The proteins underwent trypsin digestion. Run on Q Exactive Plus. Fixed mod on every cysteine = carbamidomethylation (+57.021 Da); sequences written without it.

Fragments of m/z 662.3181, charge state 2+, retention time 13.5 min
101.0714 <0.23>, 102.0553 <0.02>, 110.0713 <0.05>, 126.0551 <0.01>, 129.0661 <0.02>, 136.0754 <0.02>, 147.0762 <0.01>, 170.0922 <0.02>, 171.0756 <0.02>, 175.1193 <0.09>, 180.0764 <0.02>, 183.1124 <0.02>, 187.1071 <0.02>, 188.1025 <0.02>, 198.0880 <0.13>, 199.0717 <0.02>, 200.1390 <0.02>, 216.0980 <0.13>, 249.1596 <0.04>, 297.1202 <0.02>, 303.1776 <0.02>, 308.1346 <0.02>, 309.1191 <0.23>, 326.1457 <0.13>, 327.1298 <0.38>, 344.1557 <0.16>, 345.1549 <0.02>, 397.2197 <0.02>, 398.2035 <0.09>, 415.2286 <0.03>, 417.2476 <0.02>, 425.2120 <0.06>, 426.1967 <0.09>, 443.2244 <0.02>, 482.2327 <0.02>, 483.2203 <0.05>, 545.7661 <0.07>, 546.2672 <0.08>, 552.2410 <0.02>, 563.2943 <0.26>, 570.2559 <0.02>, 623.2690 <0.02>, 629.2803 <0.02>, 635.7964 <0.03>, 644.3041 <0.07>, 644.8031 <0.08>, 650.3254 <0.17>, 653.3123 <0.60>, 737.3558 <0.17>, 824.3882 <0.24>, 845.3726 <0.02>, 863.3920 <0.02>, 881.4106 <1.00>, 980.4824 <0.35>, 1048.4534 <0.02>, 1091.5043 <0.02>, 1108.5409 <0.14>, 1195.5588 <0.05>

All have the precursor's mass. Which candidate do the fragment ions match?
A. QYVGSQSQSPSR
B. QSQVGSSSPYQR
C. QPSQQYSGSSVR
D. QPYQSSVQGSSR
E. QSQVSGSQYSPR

B.

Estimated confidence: 99%
Peak labels: 101.0714 = a1, 136.0754 = Y immonium, 175.1193 = y1, 188.1025 = a2, 198.0880 = b2-H2O, 199.0717 = b2-NH3, 216.0980 = b2, 303.1776 = y2, 326.1457 = b3-H2O, 327.1298 = b3-NH3, 344.1557 = b3, 415.2286 = a4, 425.2120 = b4-H2O, 426.1967 = b4-NH3, 443.2244 = b4, 482.2327 = b5-H2O, 483.2203 = b5-NH3, 545.7661 = y10-H2O 2+, 546.2672 = y4-NH3, 563.2943 = y4, 570.2559 = b6-NH3, 650.3254 = y5, 653.3123 = prec-H2O 2+, 737.3558 = y6, 824.3882 = y7, 863.3920 = y8-H2O, 881.4106 = y8, 980.4824 = y9, 1091.5043 = y10-NH3, 1108.5409 = y10, 1195.5588 = y11